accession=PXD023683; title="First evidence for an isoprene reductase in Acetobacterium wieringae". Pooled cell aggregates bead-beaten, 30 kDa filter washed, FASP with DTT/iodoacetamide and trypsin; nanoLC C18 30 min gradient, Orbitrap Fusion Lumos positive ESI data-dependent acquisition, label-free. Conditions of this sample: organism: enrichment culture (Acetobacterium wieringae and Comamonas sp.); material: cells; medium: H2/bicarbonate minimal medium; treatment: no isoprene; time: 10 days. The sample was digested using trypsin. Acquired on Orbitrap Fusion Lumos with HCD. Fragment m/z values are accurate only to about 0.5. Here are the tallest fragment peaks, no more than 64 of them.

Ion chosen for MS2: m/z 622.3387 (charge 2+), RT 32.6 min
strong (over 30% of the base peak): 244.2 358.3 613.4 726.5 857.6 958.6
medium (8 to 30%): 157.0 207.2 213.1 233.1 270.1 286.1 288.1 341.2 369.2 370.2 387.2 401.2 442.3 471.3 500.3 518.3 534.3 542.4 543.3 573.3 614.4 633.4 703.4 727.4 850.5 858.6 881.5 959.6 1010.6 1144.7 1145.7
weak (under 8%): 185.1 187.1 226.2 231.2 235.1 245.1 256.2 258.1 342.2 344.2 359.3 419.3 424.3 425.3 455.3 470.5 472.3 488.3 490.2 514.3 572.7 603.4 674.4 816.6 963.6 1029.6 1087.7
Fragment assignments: 244.2 (y2 +PK) | 358.3 (y3 +N) | 471.3 (y4 +I) | 542.4 (y5 +A) | 726.5 (y7 +IA) | 857.6 (y8 +M) | 958.6 (y9 +T) | 1087.7 (y10 +E) | 1144.7 (y11 +G) | 157.0 (b2 +VG) | 286.1 (b3 +E) | 387.2 (b4 +T) | 518.3 (b5 +M) | 226.2 (y2-H2O) | 341.2 (y3-NH3) | 369.2 (b4-H2O) | 500.3 (b5-H2O) | 258.1 (a3) | 490.2 (a5) | 603.4 (a6) | 674.4 (a7) | 472.3 (y4 iso1) | 543.3 (y5 iso1) | 727.4 (y7 iso1) | 858.6 (y8 iso1) | 959.6 (y9 iso1) | 1145.7 (y11 iso1)
Proposed sequence: VGETMIAAINPK
Confidence: 0.99
Chemical formula: C54H94N14O17S; Error: -1.1 ppm; Bonds covered: 9 of 11; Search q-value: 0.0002; Measured neutral mass: 1242.663 Da; Residues whose order the peaks leave open: I6-A7, P11-K12